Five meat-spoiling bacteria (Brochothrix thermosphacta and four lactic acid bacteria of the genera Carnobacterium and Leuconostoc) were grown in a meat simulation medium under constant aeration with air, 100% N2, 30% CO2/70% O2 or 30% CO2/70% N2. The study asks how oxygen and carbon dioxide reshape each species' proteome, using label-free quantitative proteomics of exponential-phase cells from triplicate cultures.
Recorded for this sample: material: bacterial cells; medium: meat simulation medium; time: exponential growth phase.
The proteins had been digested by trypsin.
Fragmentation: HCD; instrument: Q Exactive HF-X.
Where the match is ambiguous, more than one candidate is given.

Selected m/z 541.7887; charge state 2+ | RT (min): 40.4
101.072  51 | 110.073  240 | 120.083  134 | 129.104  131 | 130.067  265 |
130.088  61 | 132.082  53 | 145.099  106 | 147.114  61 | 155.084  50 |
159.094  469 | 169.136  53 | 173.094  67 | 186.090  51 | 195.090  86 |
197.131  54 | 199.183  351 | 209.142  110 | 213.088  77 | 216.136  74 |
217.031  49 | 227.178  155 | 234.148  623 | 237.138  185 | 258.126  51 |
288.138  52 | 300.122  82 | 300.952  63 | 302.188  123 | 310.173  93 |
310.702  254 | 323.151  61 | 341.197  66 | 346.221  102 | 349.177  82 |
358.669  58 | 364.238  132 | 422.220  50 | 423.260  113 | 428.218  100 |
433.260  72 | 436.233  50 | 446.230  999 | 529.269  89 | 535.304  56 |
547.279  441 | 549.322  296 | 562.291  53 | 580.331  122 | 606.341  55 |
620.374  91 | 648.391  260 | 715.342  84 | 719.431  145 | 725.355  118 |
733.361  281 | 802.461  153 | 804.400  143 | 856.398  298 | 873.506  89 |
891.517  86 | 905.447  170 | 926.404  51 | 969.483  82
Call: ILMYNSVDK
Probability correct: 0.90
Other possibilities: none
Mods: none
Monoisotopic mass: 1081.5478 Da
Matched intensity: 16%
Bond coverage: 5 of 8
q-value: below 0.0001
Measured neutral mass: 1081.563 Da
Stretches of unproven order: N5-D8
Assignments: y1-18 (129.104), y1-17 (130.088), y1 (147.114), a2 (199.183), b2 (227.178), y5 (562.291), y6 (725.355), b7-17 (804.400), y7 (856.398), y8 (969.483)
Looks chimeric with: LLHGQVATAWTPDSK (3+), giving y2 (234.148), y3 (349.177), b3 (364.238), y4 (446.230), y5 (547.279), b5 (549.322), b6 (648.391), b7 (719.431), y6 (733.361), b9 (891.517), y8 (905.447)